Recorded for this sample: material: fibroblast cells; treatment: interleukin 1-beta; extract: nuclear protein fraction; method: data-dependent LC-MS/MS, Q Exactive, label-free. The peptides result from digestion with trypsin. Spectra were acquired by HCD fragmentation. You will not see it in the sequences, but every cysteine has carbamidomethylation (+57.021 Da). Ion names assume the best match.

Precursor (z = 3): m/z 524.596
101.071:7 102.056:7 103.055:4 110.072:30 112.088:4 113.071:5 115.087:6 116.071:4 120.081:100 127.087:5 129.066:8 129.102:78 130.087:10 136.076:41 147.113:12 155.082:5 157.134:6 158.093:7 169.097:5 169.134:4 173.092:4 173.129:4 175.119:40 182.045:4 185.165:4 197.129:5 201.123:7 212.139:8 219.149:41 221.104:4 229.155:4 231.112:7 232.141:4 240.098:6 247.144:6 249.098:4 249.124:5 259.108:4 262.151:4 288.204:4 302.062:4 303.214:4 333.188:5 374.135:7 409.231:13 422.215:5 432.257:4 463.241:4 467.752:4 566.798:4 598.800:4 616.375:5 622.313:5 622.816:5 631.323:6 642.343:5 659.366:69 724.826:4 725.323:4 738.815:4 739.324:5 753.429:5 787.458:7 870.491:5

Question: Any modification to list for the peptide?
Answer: Yes, modified as follows: oxidation on M6.

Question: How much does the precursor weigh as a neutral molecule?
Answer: First m/z − 1.00728, then × 3: 1570.766 Da.

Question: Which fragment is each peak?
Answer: y1 (175.119) | y2 (303.214) | y3 (463.241) | y5 (659.366) | y6 (787.458) | y7++ (467.752) | y9++ (598.800) | b2 (247.144) | y1-NH3 (158.093) | y5-NH3 (642.343) | y9-CH4SO++ (566.798) | a2 (219.149) | internal-PV-CO (169.134) | internal-PV (197.129) | E immonium (102.056) | R-NH3 immonium (112.088) | F immonium (120.081)

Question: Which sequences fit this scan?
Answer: FVEFDM[+15.9949]KPVCKR [99%]

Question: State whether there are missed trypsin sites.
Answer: 1 found, after K11.